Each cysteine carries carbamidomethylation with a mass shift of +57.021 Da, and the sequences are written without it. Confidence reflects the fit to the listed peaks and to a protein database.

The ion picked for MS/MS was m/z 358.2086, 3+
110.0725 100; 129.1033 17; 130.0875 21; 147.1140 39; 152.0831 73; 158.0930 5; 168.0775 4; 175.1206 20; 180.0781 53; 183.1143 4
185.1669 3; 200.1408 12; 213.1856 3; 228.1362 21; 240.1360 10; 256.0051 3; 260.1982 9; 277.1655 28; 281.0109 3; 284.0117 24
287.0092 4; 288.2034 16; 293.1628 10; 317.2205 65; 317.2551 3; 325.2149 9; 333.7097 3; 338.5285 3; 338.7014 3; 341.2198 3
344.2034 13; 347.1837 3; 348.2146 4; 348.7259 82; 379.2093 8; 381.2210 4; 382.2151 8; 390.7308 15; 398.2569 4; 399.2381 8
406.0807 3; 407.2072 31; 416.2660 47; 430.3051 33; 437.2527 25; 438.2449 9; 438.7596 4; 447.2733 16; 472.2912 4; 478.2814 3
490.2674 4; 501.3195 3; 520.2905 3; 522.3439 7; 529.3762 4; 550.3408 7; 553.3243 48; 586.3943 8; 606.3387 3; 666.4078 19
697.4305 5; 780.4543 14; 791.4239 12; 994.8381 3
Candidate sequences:
1. [Acetyl]-HINIHQLR 99%
Monoisotopic mass: 1071.5938 Da; Protein: Hematopoietic lineage cell-specific protein (HCLS1, P14317); Location: 51-58; Measured neutral mass: 1071.604 Da; Residues whose order the peaks leave open: none
Peak annotations: y1 +R 175.1206 | y2 +L 288.2034 | y3 +Q 416.2660 | y4 +H 553.3243 | y4++ 277.1655 | y5 +I 666.4078 | y5++ 333.7097 | y6 +N 780.4543 | y6++ 390.7308 | y7++ +I 447.2733 | b1 +[Acetyl]-H 180.0781 | b2 +I 293.1628 | b3 +N 407.2072 | b4 +I 520.2905 | y1-NH3 158.0930 | y3-H2O 398.2569 | y3-NH3 399.2381 | y6-NH3++ 382.2151 | y7-NH3++ 438.7596 | a1 152.0831 | a3 379.2093 | internal IN-CO 200.1408 | internal IN 228.1362 | internal INI 341.2198 | internal INIH 478.2814 | immonium H 110.0725

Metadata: In terms of species, the sample is from Homo sapiens. The spectra were recorded with HCD fragmentation.